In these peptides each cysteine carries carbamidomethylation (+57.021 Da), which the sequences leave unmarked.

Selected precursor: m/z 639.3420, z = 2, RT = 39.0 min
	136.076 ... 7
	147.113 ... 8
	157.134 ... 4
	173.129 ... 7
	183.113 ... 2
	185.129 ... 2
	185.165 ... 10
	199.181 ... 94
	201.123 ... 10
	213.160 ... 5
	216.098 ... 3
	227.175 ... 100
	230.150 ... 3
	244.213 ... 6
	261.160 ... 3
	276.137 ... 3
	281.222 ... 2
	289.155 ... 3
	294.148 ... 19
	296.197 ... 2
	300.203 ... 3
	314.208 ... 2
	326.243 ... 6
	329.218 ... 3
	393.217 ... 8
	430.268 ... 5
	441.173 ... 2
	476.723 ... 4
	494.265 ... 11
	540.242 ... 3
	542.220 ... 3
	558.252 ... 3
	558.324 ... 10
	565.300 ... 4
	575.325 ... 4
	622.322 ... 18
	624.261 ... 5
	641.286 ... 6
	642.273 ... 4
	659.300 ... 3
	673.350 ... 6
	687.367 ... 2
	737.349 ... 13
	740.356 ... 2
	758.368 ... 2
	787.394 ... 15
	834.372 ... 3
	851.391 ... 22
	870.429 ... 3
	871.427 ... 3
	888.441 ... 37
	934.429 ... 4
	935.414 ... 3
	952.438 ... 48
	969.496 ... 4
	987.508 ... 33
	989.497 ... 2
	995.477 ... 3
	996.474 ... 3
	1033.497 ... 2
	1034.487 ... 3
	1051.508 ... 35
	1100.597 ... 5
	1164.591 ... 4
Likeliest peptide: ILVTNDGATVM[Oxidation]K
Certainty: near certain, 99%
Modified residues: oxidation on M11; Formula: C54H96N14O19S; Calculated monoisotopic mass: 1276.6697 Da; Mass error: -0.2 ppm; Bonds covered: 11 of 11; Observed mass: 1276.669 Da; Residues the ladder does not order: none
Interpreted peaks: 147.113 y1; 173.129 int. VT-CO; 183.113 int. VT-H2O; 185.165 int. LV-CO; 199.181 a2; 201.123 int. VT; 213.160 int. LV; 216.098 int. TN; 227.175 b2; 230.150 y2-CH4SO; 276.137 y2-H2O; 294.148 y2; 296.197 int. LVT-H2O; 314.208 int. LVT; 326.243 b3; 329.218 y3-CH4SO; 393.217 y3; 430.268 y4-CH4SO; 476.723 y9++; 494.265 y4; 558.324 y6-CH4SO; 565.300 y5; 622.322 y6; 673.350 y7-CH4SO; 737.349 y7; 787.394 y8-CH4SO; 834.372 y8-NH3; 851.391 y8; 888.441 y9-CH4SO; 934.429 y9-H2O; 935.414 y9-NH3; 952.438 y9; 987.508 y10-CH4SO; 1033.497 y10-H2O; 1034.487 y10-NH3; 1051.508 y10; 1100.597 y11-CH4SO; 1164.591 y11

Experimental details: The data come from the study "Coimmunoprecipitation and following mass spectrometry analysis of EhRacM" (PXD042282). The sample comes from Entamoeba histolytica HM-1:IMSS. The sample: strain: HM-1:IMSS; material: trophozoites; genotype: HA-EhRacM overexpression; treatment: DSP crosslinking; medium: BIS medium; extract: anti-HA co-immunoprecipitation eluate. Protein cleavage by trypsin. The mass spectrometer used for acquisition was Orbitrap Fusion Lumos.